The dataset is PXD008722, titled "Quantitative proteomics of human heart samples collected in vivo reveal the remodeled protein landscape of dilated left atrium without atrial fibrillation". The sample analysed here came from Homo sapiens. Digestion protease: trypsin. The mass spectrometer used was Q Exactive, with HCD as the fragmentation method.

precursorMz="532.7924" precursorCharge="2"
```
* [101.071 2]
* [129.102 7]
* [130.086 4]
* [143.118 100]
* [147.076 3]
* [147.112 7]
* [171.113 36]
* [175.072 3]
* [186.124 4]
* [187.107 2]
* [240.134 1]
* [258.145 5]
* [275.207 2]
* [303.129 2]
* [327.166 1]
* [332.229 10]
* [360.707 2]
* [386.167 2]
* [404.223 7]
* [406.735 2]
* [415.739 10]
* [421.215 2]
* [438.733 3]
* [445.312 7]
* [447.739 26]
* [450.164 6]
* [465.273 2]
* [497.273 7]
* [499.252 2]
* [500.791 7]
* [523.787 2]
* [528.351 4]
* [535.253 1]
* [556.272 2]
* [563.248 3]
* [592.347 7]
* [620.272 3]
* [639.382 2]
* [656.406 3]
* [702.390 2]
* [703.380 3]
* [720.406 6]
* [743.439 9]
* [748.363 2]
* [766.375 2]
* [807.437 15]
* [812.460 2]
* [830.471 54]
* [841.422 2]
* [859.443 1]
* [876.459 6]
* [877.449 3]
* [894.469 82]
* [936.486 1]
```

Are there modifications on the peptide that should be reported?
Yes, this peptide carries oxidation on M6.

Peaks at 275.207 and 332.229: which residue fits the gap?
Peak-to-peak difference 57.022; matches glycine (G), residue mass 57.021.

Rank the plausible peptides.
AVSSQM(+15.99)IGKK [99%]

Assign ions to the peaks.
imm Q 101.071, y1-H2O 129.102, y1-NH3 130.086, a2 143.118, internal-SS-CO 147.076, y1 147.112, b2 171.113, internal-SS 175.072, internal-GK 186.124, internal-VS 187.107, b3-H2O 240.134, b3 258.145, y2 275.207, internal-SSQ 303.129, b4-H2O 327.166, y3 332.229, y6++ 360.707, y7++ 404.223, y8-CH4SO++ 415.739, y8-H2O++ 438.733, y4 445.312, y8++ 447.739, internal-SSQM(+15.99) 450.164, y9-CH4SO++ 465.273, y9++ 497.273, precursor-CH4SO++ 500.791, precursor-H2O++ 523.787, y5-CH4SO 528.351, b6-CH4SO 556.272, y5 592.347, b6 620.272, y6-CH4SO 656.406, y6-NH3 703.380, y6 720.406, y7-CH4SO 743.439, y7 807.437, y8-CH4SO 830.471, y8-H2O 876.459, y8-NH3 877.449, y8 894.469

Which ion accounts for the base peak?
Ion: a2. m/z: 143.118. Corresponds to the first 2 residues (AV), charge 1+, minus CO.

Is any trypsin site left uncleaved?
Missed sites: 1, after K9.

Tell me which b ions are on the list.
b2, b3 and b6.

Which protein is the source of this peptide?
Succinate--CoA ligase [ADP-forming] subunit beta, mitochondrial (SUCLA2, Q9P2R7), residues 130 to 139.